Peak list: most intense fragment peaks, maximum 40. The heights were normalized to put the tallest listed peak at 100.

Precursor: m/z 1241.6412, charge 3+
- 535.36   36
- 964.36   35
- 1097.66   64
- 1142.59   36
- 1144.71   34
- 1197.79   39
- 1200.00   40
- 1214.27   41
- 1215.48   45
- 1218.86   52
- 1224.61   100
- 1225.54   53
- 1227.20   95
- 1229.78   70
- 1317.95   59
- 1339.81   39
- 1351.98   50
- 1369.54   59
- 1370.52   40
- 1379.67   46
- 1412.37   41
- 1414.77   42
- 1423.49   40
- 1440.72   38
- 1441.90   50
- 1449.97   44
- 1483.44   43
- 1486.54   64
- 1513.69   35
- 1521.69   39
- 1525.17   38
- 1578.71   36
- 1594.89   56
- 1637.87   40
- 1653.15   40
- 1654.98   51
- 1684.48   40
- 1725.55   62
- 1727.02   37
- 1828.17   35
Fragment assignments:
1684.48: y_16
1725.55: b_16
1521.69: b_29^2
1594.89: b_30^2
1369.54: b_26-H2O^2
Rank 1: MNLVQAINNTLDLTLATDPTAVLFGEDVAFGGVFR, 60%
Neutral mass: 3721.902 Da

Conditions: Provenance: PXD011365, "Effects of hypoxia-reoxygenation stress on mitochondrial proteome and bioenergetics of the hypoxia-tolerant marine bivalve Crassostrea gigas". The sample is from Magallana gigas. Recorded for this sample: material: gill mitochondria; extract: phosphoprotein-enriched mitochondrial proteins. The proteins had been digested by trypsin. Fragment m/z values are accurate only to about 0.5.